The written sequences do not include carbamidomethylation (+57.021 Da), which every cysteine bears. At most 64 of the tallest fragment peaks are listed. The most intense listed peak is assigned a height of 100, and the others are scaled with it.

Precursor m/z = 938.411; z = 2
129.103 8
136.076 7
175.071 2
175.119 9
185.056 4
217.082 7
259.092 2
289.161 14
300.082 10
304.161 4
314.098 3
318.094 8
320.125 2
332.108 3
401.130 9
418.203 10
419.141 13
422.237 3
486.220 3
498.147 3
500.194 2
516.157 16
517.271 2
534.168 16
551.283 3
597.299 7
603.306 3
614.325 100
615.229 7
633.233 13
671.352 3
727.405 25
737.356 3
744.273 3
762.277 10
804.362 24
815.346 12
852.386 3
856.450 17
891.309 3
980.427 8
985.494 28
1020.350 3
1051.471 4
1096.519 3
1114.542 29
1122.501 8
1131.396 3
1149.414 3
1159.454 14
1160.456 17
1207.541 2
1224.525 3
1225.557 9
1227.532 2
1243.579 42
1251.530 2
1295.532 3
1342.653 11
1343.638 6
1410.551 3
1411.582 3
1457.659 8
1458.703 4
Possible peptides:
- DSDTDVEEEELPVENR: high, 99%
Modifications: none
Share of listed intensity explained: 73%
Bond coverage: 13 of 15
Species: Homo sapiens
Precursor neutral mass: 1874.807 Da
Peak labels: 175.071 is a2, 175.119 is y1, 185.056 is b2-H2O, 217.082 is internal-DT, 259.092 is internal-EE, 289.161 is y2, 300.082 is b3-H2O, 314.098 is internal-DTD-H2O, 318.094 is b3, 332.108 is internal-DTD, 401.130 is b4-H2O, 418.203 is y3, 419.141 is b4, 516.157 is b5-H2O, 517.271 is y4, 534.168 is b5, 597.299 is y5-NH3, 614.325 is y5, 615.229 is b6-H2O, 633.233 is b6, 727.405 is y6, 744.273 is b7-H2O, 762.277 is b7, 856.450 is y7, 891.309 is b8, 985.494 is y8, 1020.350 is b9, 1096.519 is y9-H2O, 1114.542 is y9, 1131.396 is b10-H2O, 1149.414 is b10, 1225.557 is y10-H2O, 1243.579 is y10, 1342.653 is y11, 1457.659 is y12

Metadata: Material from Homo sapiens was analysed. Digestion of the proteins employed trypsin. Tandem mass spectra were obtained by HCD.